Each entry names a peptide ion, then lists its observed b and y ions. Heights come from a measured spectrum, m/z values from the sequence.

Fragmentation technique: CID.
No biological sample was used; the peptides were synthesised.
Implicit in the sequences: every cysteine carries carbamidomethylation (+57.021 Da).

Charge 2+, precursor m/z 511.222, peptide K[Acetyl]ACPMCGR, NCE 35
175.12(0.03) = y1
232.14(0.09) = y2
242.15(0.36) = b2
390.65(0.18) = y6^2
392.17(0.11) = y3
395.66(0.01) = b6^2
402.18(0.65) = b3
424.17(0.01) = b7^2
499.23(0.02) = b4
523.21(0.07) = y4
620.26(1.00) = y5
630.27(0.06) = b5
780.29(0.80) = y6
790.30(0.06) = b6
847.33(0.04) = b7
851.33(0.06) = y7

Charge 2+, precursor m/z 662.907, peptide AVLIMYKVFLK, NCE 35
260.20(0.05) = y2
284.20(0.25) = b3
317.72(0.02) = y5^2
397.28(0.09) = b4
399.25(0.05) = y6^2
407.27(0.13) = y3
410.24(0.01) = b7^2
459.78(0.06) = b8^2
464.77(0.11) = y7^2
506.33(0.21) = y4
521.31(0.34) = y8^2
528.32(0.35) = b5
533.31(0.09) = b9^2
577.85(1.00) = y9^2
589.85(0.06) = b10^2
627.39(0.20) = y10^2
634.43(0.61) = y5
691.38(0.09) = b6
797.49(0.35) = y6
819.48(0.06) = b7
918.55(0.10) = b8
928.53(0.69) = y7
1041.62(0.24) = y8
1065.62(0.11) = b9
1154.70(0.14) = y9
1178.70(0.11) = b10

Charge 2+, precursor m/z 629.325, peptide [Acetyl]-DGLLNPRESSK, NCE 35
215.07(0.02) = b2
234.14(0.01) = y2
321.18(0.04) = y3
328.15(0.22) = b3
352.19(0.01) = y6^2
409.21(0.04) = y7^2
441.23(0.07) = b4
450.22(0.01) = y4
465.75(0.10) = y8^2
522.30(0.03) = y9^2
550.81(1.00) = y10^2
606.32(0.02) = y5
703.37(0.36) = y6
808.43(0.02) = b7
817.42(0.32) = y7
930.50(0.14) = y8
937.47(0.06) = b8
1024.51(0.02) = b9
1111.54(0.04) = b10

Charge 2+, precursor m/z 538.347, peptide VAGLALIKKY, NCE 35
171.11(0.08) = b2
182.08(0.28) = y1
228.13(0.18) = b3
310.18(0.31) = y2
332.72(0.01) = y5^2
341.22(0.09) = b4
368.24(0.11) = y6^2
412.26(0.16) = b5
424.78(0.27) = y7^2
438.27(0.44) = y3
447.81(1.00) = b9^2
453.29(0.57) = y8^2
488.81(0.44) = y9^2
525.34(0.19) = b6
551.36(0.14) = y4
638.42(0.20) = b7
664.44(0.27) = y5
735.48(0.44) = y6
766.52(0.18) = b8
848.56(0.06) = y7
894.61(0.36) = b9
905.58(0.23) = y8
976.62(0.04) = y9